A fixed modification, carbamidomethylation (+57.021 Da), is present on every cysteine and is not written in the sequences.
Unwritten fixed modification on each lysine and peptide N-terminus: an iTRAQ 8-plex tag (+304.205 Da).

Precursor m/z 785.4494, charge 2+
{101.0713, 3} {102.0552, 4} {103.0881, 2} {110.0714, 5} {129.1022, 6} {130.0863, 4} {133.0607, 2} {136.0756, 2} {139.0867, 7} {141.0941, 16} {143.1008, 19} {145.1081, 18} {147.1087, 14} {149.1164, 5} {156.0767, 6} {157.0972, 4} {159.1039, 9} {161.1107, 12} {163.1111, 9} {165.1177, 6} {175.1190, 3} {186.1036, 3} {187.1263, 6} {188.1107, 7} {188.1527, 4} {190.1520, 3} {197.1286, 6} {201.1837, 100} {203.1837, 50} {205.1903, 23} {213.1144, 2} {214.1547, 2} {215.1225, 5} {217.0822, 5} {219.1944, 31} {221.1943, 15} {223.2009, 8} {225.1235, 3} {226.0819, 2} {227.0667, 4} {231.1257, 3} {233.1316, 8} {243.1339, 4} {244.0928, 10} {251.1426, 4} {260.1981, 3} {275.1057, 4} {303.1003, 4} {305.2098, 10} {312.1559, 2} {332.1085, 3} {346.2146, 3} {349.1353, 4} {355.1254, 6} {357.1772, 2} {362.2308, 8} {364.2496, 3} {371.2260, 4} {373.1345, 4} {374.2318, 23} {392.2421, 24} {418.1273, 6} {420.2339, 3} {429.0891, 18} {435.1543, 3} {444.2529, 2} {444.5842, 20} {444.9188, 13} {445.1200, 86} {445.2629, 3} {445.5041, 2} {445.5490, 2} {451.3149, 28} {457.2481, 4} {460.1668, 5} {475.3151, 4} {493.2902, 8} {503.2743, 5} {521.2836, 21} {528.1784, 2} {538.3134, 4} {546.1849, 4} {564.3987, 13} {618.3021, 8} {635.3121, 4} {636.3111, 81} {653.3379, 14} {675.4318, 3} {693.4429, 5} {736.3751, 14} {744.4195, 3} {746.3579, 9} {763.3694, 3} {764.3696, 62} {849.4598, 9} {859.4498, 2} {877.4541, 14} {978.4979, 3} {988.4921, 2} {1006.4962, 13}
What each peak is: {"y1": 451.31, "y2": 564.40, "y3": 693.44, "b1": 392.24, "b2": 521.28, "b3": 636.31, "b4": 764.37, "b5": 877.45, "b6": 1006.50, "y3-H2O": 675.43, "b2-H2O": 503.27, "b3-H2O": 618.30, "b4-H2O": 746.36, "b5-H2O": 859.45, "b6-H2O": 988.49, "a1": 364.25, "a2": 493.29, "a4": 736.38, "a5": 849.46, "a6": 978.50, "internal EDQ-H2O": 355.13, "internal DQI": 357.18, "internal EDQ": 373.13, "imm. Q": 101.07, "imm. E": 102.06, "intact tag": 305.21}
Suggested sequence: SEDQIELK (prob. 99%)
Share of listed intensity explained: 33%; Cleavages seen: 7 of 7; Precursor neutral mass: 1568.884 Da; Order taken from the database: none

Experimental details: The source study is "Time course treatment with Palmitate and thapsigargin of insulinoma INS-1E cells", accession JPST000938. The material is from Rattus rattus. Experimental condition: material: INS-1E insulinoma cells; strain: INS-1E. Enzymatic digestion was performed using trypsin. The instrument was LTQ Orbitrap Velos, and the fragmentation method was HCD.